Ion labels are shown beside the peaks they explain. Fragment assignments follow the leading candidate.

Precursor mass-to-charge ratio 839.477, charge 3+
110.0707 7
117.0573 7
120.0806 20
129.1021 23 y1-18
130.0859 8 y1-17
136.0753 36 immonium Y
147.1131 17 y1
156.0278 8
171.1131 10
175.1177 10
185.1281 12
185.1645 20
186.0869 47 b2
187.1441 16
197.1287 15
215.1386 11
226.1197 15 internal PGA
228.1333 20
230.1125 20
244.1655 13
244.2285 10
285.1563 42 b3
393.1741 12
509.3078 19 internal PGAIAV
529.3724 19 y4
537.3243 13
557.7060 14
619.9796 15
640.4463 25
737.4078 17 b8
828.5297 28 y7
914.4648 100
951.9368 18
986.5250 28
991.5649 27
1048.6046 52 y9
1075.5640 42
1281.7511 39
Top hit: GQVINPGAIAVLATYGYAEVK(ac)VIK
Reliability: very weak, 30%

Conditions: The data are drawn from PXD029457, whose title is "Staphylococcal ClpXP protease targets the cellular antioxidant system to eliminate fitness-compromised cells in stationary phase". Sample source (organism): Staphylococcus aureus. Digestion: trypsin. Spectra from Orbitrap Fusion Lumos.